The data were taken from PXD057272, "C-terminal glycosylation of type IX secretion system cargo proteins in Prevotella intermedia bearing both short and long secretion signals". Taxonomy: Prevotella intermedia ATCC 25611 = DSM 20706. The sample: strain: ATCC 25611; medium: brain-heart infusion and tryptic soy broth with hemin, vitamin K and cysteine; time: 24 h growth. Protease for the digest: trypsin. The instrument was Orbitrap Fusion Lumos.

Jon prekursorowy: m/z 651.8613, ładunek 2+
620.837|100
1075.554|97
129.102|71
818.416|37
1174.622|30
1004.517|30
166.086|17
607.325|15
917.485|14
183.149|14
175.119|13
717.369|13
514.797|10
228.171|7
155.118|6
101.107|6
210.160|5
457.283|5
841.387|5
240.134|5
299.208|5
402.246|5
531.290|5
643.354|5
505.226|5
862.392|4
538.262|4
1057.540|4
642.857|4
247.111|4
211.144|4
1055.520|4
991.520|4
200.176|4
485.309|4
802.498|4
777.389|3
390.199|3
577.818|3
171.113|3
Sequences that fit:
1. KVASVTWEQVR: 0.99
Modifications: none
Formula: C58H95N17O17
Calculated monoisotopic mass: 1301.7092 Da
Precursor mass error: -0.9 ppm
Matched intensity: 51%
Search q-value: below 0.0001
Source protein: Large ribosomal subunit protein uL11 (rplK, A0A0H5B2V0)
Location: 96-106
Peak labels: 101.11: a1, 171.11: int VA, 175.12: y1, 200.18: a2, 210.16: b2-H2O, 211.14: b2-NH3, 228.17: b2, 299.21: b3, 402.25: y3, 485.31: b5, 531.29: y4, 642.86: prec-H2O^2, 643.35: prec-NH3^2, 717.37: y5, 818.42: y6, 917.49: y7, 1004.52: y8, 1057.54: y9-H2O, 1075.55: y9, 1174.62: y10